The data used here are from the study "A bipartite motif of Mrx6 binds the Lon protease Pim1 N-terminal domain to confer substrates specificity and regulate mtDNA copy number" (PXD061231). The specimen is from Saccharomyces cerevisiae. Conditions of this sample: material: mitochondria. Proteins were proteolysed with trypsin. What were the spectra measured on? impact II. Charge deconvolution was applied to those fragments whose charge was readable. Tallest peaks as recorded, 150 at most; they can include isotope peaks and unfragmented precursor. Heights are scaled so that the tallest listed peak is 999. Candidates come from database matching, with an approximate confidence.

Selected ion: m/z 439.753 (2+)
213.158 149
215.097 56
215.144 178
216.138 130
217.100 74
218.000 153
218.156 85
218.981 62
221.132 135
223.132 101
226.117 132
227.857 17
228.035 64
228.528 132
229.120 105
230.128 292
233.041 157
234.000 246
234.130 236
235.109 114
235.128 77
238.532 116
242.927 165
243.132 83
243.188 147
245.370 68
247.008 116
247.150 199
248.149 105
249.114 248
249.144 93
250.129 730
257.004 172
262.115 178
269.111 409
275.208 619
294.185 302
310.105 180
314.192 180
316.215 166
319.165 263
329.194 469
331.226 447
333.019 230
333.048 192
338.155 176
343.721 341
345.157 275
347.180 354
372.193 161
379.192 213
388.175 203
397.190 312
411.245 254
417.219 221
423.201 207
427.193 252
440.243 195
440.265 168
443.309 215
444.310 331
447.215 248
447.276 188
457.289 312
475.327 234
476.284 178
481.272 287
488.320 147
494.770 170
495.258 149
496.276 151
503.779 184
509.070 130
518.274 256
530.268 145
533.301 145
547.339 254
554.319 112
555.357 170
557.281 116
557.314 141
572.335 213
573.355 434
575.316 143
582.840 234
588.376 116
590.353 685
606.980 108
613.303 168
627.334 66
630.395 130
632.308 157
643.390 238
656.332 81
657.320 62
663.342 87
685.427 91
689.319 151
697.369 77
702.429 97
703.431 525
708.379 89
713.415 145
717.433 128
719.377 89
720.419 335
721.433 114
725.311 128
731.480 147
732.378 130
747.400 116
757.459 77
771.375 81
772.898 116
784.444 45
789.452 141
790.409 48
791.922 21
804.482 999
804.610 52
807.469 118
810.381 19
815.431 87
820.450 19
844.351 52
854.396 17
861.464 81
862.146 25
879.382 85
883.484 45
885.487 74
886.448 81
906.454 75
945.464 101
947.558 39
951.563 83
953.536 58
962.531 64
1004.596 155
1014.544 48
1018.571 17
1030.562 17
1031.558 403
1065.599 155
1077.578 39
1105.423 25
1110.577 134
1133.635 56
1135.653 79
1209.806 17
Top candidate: ASFELALK - 90%
Share of listed intensity explained: 9% | Protein match: Isocitrate dehydrogenase [NADP] (IDP3, P53982) | Precursor neutral mass: 877.491 Da | Order not shown by the fragments: A6-L7
What each peak is:
y3 331.226
y4 444.310
y5 573.355
y6 720.419
y7 807.469
b7 732.378
y5-H2O 555.357
y6-H2O 702.429
y7-H2O 789.452
y7-NH3 790.409
b5-H2O 530.268